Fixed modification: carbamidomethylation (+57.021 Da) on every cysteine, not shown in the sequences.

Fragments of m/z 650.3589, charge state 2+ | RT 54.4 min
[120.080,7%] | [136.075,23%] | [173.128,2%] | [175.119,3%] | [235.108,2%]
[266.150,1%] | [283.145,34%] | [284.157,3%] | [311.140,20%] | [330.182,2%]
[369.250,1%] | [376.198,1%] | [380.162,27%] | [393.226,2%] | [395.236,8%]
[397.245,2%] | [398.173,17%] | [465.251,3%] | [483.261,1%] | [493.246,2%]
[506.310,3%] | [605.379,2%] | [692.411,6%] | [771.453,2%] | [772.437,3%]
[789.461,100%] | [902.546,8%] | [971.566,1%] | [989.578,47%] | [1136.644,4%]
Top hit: YFSLPSVIFAR (confidence 0.99)
Matched intensity: 96%; Bond coverage: 9 of 10; Protein: UDP-glucuronosyltransferase 1A9 (Ugt1a9, Q62452); Residues: 158-168; Species: Mus musculus; Measured neutral mass: 1298.703 Da
Matched peaks:
[120.080,7%] "imm(F)" | [136.075,23%] "imm(Y)" | [173.128,2%] "n/a" | [175.119,3%] "y1" | [235.108,2%] "int(FS)"
[266.150,1%] "n/a" | [283.145,34%] "a2" | [284.157,3%] "n/a" | [311.140,20%] "b2" | [330.182,2%] "n/a"
[369.250,1%] "n/a" | [376.198,1%] "y3-17" | [380.162,27%] "b3-18" | [393.226,2%] "y3" | [395.236,8%] "y7(2+)"
[397.245,2%] "int(LPSV)" | [398.173,17%] "b3" | [465.251,3%] "n/a" | [483.261,1%] "n/a" | [493.246,2%] "b4-18"
[506.310,3%] "y4" | [605.379,2%] "y5" | [692.411,6%] "y6" | [771.453,2%] "y7-18" | [772.437,3%] "y7-17"
[789.461,100%] "y7" | [902.546,8%] "y8" | [971.566,1%] "y9-18" | [989.578,47%] "y9" | [1136.644,4%] "y10"

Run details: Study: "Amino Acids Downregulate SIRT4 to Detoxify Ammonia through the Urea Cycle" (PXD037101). The sample was obtained from Mus musculus. Experimental condition: material: liver; extract: carbamyl-lysine peptide immunoenrichment. Digestion enzyme: trypsin. The peptide ions were fragmented by HCD; the mass spectrometer was Orbitrap Fusion Lumos.